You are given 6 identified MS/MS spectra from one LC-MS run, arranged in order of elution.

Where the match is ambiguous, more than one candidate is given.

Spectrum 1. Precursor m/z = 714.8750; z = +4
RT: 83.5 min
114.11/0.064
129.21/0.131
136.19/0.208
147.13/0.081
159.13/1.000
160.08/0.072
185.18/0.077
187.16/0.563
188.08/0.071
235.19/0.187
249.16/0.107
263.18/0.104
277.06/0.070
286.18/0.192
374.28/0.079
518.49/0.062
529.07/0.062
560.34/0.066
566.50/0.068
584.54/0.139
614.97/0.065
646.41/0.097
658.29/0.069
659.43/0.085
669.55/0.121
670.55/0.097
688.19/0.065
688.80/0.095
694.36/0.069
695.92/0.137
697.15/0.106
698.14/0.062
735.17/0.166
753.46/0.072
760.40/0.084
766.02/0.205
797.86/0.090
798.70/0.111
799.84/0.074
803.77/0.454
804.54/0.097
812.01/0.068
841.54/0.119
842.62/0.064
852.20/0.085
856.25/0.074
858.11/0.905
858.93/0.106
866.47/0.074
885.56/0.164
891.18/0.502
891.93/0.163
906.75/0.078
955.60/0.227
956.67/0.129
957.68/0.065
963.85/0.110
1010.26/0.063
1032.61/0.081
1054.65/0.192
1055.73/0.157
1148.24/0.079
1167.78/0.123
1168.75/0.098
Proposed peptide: SVVYICEHNTNGAMGIIVNKPLENLK
Confidence: 90%
Fragment annotation:
114.11/0.064 unknown
129.21/0.131 y1-H2O
136.19/0.208 Imm-Y
147.13/0.081 y1
159.13/1.000 a2
160.08/0.072 unknown
185.18/0.077 unknown
187.16/0.563 b2
188.08/0.071 unknown
235.19/0.187 unknown
249.16/0.107 unknown
263.18/0.104 unknown
277.06/0.070 unknown
286.18/0.192 b3
374.28/0.079 y3
518.49/0.062 unknown
529.07/0.062 unknown
560.34/0.066 unknown
566.50/0.068 unknown
584.54/0.139 y10++
614.97/0.065 unknown
646.41/0.097 unknown
658.29/0.069 unknown
659.43/0.085 b12++
669.55/0.121 y12++
670.55/0.097 unknown
688.19/0.065 unknown
688.80/0.095 y19+++
694.36/0.069 unknown
695.92/0.137 unknown
697.15/0.106 unknown
698.14/0.062 unknown
735.17/0.166 y13++
753.46/0.072 unknown
760.40/0.084 b14++
766.02/0.205 y21+++
797.86/0.090 unknown
798.70/0.111 unknown
799.84/0.074 unknown
803.77/0.454 y22+++
804.54/0.097 unknown
812.01/0.068 unknown
841.54/0.119 y7
842.62/0.064 y7 isotope
852.20/0.085 unknown
856.25/0.074 y16++
858.11/0.905 y23+++
858.93/0.106 unknown
866.47/0.074 unknown
885.56/0.164 unknown
891.18/0.502 y24+++
891.93/0.163 unknown
906.75/0.078 y17++
955.60/0.227 y8
956.67/0.129 y8 isotope
957.68/0.065 unknown
963.85/0.110 y18++
1010.26/0.063 unknown
1032.61/0.081 unknown
1054.65/0.192 y9
1055.73/0.157 y9 isotope
1148.24/0.079 y21++
1167.78/0.123 y10
1168.75/0.098 y10 isotope

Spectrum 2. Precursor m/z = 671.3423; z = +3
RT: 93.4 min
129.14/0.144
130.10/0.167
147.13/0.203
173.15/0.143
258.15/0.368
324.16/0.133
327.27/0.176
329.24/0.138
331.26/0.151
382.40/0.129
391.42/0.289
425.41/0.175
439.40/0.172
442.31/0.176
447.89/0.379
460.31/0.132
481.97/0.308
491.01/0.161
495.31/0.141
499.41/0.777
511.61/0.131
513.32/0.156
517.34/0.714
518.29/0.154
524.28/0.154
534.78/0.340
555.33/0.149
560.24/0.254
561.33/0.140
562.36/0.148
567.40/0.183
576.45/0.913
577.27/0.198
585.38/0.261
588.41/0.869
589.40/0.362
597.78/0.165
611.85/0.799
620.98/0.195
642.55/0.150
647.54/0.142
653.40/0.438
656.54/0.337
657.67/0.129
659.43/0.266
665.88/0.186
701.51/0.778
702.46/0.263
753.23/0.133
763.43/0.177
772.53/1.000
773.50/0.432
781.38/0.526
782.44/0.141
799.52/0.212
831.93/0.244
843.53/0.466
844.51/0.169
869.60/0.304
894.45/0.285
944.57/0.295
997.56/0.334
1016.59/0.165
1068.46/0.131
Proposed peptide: EGHSLEQLCATAALAGEAIK
Confidence: 90%
Fragment annotation:
129.14/0.144 y1-H2O
130.10/0.167 y1-NH3
147.13/0.203 y1
173.15/0.143 unknown
258.15/0.368 unknown
324.16/0.133 b3
327.27/0.176 b6++
329.24/0.138 unknown
331.26/0.151 y3
382.40/0.129 unknown
391.42/0.289 b7++
425.41/0.175 unknown
439.40/0.172 unknown
442.31/0.176 y4-H2O
447.89/0.379 b8++
460.31/0.132 y4
481.97/0.308 unknown
491.01/0.161 unknown
495.31/0.141 unknown
499.41/0.777 unknown
511.61/0.131 unknown
513.32/0.156 unknown
517.34/0.714 y5
518.29/0.154 y5 isotope
524.28/0.154 b5
534.78/0.340 b10++
555.33/0.149 unknown
560.24/0.254 unknown
561.33/0.140 unknown
562.36/0.148 unknown
567.40/0.183 unknown
576.45/0.913 b11-H2O++
577.27/0.198 unknown
585.38/0.261 b11++
588.41/0.869 y6
589.40/0.362 y6 isotope
597.78/0.165 unknown
611.85/0.799 b12-H2O++
620.98/0.195 b12++
642.55/0.150 unknown
647.54/0.142 b13-H2O++
653.40/0.438 b6
656.54/0.337 b13++
657.67/0.129 unknown
659.43/0.266 unknown
665.88/0.186 unknown
701.51/0.778 y7
702.46/0.263 y7 isotope
753.23/0.133 unknown
763.43/0.177 b7-H2O
772.53/1.000 y8
773.50/0.432 y8 isotope
781.38/0.526 b7
782.44/0.141 b7 isotope
799.52/0.212 unknown
831.93/0.244 unknown
843.53/0.466 y9
844.51/0.169 y9 isotope
869.60/0.304 unknown
894.45/0.285 b8
944.57/0.295 y10
997.56/0.334 b9
1016.59/0.165 unknown
1068.46/0.131 b10

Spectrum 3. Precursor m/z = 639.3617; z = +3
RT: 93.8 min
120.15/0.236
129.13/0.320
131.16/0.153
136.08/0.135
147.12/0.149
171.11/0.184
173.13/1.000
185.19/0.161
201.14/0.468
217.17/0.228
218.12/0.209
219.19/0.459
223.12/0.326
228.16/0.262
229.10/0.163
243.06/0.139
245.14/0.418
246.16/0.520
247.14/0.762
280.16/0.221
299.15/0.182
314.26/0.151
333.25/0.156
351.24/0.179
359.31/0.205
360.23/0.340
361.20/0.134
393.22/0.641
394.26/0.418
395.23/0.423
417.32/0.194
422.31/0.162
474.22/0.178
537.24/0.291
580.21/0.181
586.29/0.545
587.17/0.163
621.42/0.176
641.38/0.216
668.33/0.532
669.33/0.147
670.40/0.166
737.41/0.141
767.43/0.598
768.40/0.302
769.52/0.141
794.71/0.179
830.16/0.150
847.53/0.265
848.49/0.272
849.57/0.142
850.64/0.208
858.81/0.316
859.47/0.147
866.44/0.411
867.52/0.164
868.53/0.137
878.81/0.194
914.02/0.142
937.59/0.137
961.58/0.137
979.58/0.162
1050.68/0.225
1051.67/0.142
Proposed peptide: TVINNKPVALVVMDAFGK
Confidence: 99%
Chemical formula: C87H146N22O24S
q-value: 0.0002
Order not fixed by the main ion series: T1-V2, N4-K6, P7-A9, F16-G17
Fragment annotation:
120.15/0.236 Imm-F
129.13/0.320 y1-H2O
131.16/0.153 unknown
136.08/0.135 unknown
147.12/0.149 y1
171.11/0.184 unknown
173.13/1.000 a2
185.19/0.161 unknown
201.14/0.468 b2
217.17/0.228 unknown
218.12/0.209 unknown
219.19/0.459 unknown
223.12/0.326 unknown
228.16/0.262 unknown
229.10/0.163 unknown
243.06/0.139 unknown
245.14/0.418 unknown
246.16/0.520 unknown
247.14/0.762 unknown
280.16/0.221 unknown
299.15/0.182 unknown
314.26/0.151 b3
333.25/0.156 y3-H2O
351.24/0.179 y3
359.31/0.205 unknown
360.23/0.340 unknown
361.20/0.134 unknown
393.22/0.641 unknown
394.26/0.418 unknown
395.23/0.423 unknown
417.32/0.194 unknown
422.31/0.162 y4
474.22/0.178 unknown
537.24/0.291 y5
580.21/0.181 unknown
586.29/0.545 unknown
587.17/0.163 unknown
621.42/0.176 unknown
641.38/0.216 unknown
668.33/0.532 y6
669.33/0.147 y6 isotope
670.40/0.166 b6
737.41/0.141 unknown
767.43/0.598 y7 or b7
768.40/0.302 unknown
769.52/0.141 unknown
794.71/0.179 unknown
830.16/0.150 unknown
847.53/0.265 unknown
848.49/0.272 unknown
849.57/0.142 unknown
850.64/0.208 unknown
858.81/0.316 y16++
859.47/0.147 unknown
866.44/0.411 y8
867.52/0.164 y8 isotope
868.53/0.137 unknown
878.81/0.194 unknown
914.02/0.142 unknown
937.59/0.137 b9
961.58/0.137 y9-H2O
979.58/0.162 y9
1050.68/0.225 b10 or y10
1051.67/0.142 unknown

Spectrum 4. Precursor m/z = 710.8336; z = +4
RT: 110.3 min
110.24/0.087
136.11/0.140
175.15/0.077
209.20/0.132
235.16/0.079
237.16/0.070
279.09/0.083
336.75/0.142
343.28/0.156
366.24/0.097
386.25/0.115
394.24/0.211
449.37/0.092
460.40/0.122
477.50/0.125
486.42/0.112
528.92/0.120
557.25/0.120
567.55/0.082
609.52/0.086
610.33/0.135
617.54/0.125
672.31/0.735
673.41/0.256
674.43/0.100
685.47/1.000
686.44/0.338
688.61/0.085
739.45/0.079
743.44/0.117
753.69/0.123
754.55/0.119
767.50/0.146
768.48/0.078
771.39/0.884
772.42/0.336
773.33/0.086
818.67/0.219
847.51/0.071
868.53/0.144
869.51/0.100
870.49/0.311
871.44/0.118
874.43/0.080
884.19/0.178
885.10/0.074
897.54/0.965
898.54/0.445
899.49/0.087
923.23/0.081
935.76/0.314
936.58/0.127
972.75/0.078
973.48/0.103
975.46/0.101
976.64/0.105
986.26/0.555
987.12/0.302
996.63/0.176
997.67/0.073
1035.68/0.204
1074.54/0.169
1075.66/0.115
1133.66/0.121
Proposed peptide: HAGQYDVVTCMEMLEHVPDPQSVVR
Confidence: 90%
Fragment annotation:
110.24/0.087 unknown
136.11/0.140 Imm-Y
175.15/0.077 y1
209.20/0.132 b2
235.16/0.079 unknown
237.16/0.070 unknown
279.09/0.083 unknown
336.75/0.142 b6++
343.28/0.156 y6++
366.24/0.097 a4
386.25/0.115 b7++
394.24/0.211 b4
449.37/0.092 y8++
460.40/0.122 y4
477.50/0.125 unknown
486.42/0.112 b9++
528.92/0.120 unknown
557.25/0.120 b5
567.55/0.082 y10++
609.52/0.086 unknown
610.33/0.135 unknown
617.54/0.125 unknown
672.31/0.735 b6
673.41/0.256 b6 isotope
674.43/0.100 unknown
685.47/1.000 y6
686.44/0.338 y6 isotope
688.61/0.085 y12++
739.45/0.079 unknown
743.44/0.117 a7
753.69/0.123 unknown
754.55/0.119 unknown
767.50/0.146 unknown
768.48/0.078 unknown
771.39/0.884 b7
772.42/0.336 b7 isotope
773.33/0.086 unknown
818.67/0.219 y14++
847.51/0.071 unknown
868.53/0.144 unknown
869.51/0.100 unknown
870.49/0.311 b8
871.44/0.118 b8 isotope
874.43/0.080 unknown
884.19/0.178 y15++
885.10/0.074 unknown
897.54/0.965 y8
898.54/0.445 y8 isotope
899.49/0.087 unknown
923.23/0.081 b16++
935.76/0.314 y16++
936.58/0.127 unknown
972.75/0.078 b17++
973.48/0.103 unknown
975.46/0.101 unknown
976.64/0.105 unknown
986.26/0.555 y17++
987.12/0.302 unknown
996.63/0.176 y9
997.67/0.073 y9 isotope
1035.68/0.204 y18++
1074.54/0.169 b10
1075.66/0.115 b10 isotope
1133.66/0.121 y10

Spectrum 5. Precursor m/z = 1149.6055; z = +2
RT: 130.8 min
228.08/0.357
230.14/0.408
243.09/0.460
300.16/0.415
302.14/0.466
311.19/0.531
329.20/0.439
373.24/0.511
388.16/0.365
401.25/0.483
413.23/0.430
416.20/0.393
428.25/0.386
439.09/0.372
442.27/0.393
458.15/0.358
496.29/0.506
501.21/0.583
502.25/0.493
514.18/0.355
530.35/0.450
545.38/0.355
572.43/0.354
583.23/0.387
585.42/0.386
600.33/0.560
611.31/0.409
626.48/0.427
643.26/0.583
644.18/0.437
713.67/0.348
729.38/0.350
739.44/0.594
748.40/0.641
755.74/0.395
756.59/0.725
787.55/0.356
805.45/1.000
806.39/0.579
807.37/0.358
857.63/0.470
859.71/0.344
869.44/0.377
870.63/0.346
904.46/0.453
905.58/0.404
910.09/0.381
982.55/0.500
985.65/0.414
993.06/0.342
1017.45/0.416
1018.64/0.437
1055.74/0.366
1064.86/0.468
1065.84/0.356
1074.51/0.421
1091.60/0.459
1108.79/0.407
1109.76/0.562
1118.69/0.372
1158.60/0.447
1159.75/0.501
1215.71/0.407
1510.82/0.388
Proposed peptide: TAEVIAPGLVSGIGEMIDEQLR
Confidence: 90%
Chemical formula: C99H168N26O34S
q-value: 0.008
Order not fixed by the main ion series: T1-E3, P7-G8, L9-E15, M16-D18, Q20-R22
Fragment annotation:
228.08/0.357 unknown
230.14/0.408 unknown
243.09/0.460 unknown
300.16/0.415 unknown
302.14/0.466 b3
311.19/0.531 unknown
329.20/0.439 unknown
373.24/0.511 unknown
388.16/0.365 unknown
401.25/0.483 b4
413.23/0.430 unknown
416.20/0.393 y3
428.25/0.386 unknown
439.09/0.372 unknown
442.27/0.393 unknown
458.15/0.358 unknown
496.29/0.506 b5-H2O
501.21/0.583 unknown
502.25/0.493 unknown
514.18/0.355 b5
530.35/0.450 unknown
545.38/0.355 y4
572.43/0.354 unknown
583.23/0.387 unknown
585.42/0.386 b6
600.33/0.560 unknown
611.31/0.409 unknown
626.48/0.427 unknown
643.26/0.583 unknown
644.18/0.437 unknown
713.67/0.348 unknown
729.38/0.350 unknown
739.44/0.594 b8
748.40/0.641 unknown
755.74/0.395 unknown
756.59/0.725 unknown
787.55/0.356 unknown
805.45/1.000 unknown
806.39/0.579 unknown
807.37/0.358 unknown
857.63/0.470 y16++
859.71/0.344 unknown
869.44/0.377 unknown
870.63/0.346 unknown
904.46/0.453 y7
905.58/0.404 unknown
910.09/0.381 unknown
982.55/0.500 unknown
985.65/0.414 unknown
993.06/0.342 unknown
1017.45/0.416 unknown
1018.64/0.437 unknown
1055.74/0.366 unknown
1064.86/0.468 unknown
1065.84/0.356 unknown
1074.51/0.421 unknown
1091.60/0.459 unknown
1108.79/0.407 unknown
1109.76/0.562 unknown
1118.69/0.372 unknown
1158.60/0.447 unknown
1159.75/0.501 unknown
1215.71/0.407 unknown
1510.82/0.388 unknown

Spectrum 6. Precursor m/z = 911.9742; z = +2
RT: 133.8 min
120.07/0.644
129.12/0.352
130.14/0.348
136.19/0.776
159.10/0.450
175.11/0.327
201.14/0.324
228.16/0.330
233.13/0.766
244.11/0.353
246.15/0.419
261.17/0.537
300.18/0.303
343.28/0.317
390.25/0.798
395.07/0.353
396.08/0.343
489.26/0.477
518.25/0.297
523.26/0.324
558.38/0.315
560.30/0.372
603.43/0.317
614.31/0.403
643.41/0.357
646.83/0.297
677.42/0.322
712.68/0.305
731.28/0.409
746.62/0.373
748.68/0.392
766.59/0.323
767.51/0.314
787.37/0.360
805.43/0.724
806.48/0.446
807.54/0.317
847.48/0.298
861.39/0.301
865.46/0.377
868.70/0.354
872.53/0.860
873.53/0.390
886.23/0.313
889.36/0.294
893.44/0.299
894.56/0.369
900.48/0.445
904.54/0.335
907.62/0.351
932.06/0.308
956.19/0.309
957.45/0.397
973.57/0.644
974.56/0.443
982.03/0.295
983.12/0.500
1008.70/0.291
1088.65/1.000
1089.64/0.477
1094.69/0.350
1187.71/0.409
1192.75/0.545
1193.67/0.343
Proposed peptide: FIEVFVDTPLAICEAR
Confidence: 90%
Fragment annotation:
120.07/0.644 unknown
129.12/0.352 unknown
130.14/0.348 unknown
136.19/0.776 unknown
159.10/0.450 unknown
175.11/0.327 y1
201.14/0.324 unknown
228.16/0.330 y2-H2O
233.13/0.766 a2
244.11/0.353 unknown
246.15/0.419 y2
261.17/0.537 b2
300.18/0.303 unknown
343.28/0.317 unknown
390.25/0.798 b3
395.07/0.353 unknown
396.08/0.343 unknown
489.26/0.477 b4
518.25/0.297 unknown
523.26/0.324 unknown
558.38/0.315 unknown
560.30/0.372 unknown
603.43/0.317 unknown
614.31/0.403 unknown
643.41/0.357 unknown
646.83/0.297 unknown
677.42/0.322 unknown
712.68/0.305 unknown
731.28/0.409 unknown
746.62/0.373 unknown
748.68/0.392 unknown
766.59/0.323 unknown
767.51/0.314 unknown
787.37/0.360 unknown
805.43/0.724 unknown
806.48/0.446 unknown
807.54/0.317 unknown
847.48/0.298 unknown
861.39/0.301 unknown
865.46/0.377 unknown
868.70/0.354 unknown
872.53/0.860 y8
873.53/0.390 y8 isotope
886.23/0.313 unknown
889.36/0.294 unknown
893.44/0.299 unknown
894.56/0.369 unknown
900.48/0.445 unknown
904.54/0.335 unknown
907.62/0.351 unknown
932.06/0.308 unknown
956.19/0.309 unknown
957.45/0.397 unknown
973.57/0.644 y9
974.56/0.443 y9 isotope
982.03/0.295 unknown
983.12/0.500 unknown
1008.70/0.291 unknown
1088.65/1.000 y10
1089.64/0.477 y10 isotope
1094.69/0.350 unknown
1187.71/0.409 y11
1192.75/0.545 unknown
1193.67/0.343 unknown

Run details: The protein sample was treated with trypsin for digestion. Tandem mass spectra were obtained on Orbitrap Fusion by means of HCD fragmentation. Low-resolution MS/MS; allow 0.5 m/z on fragment masses.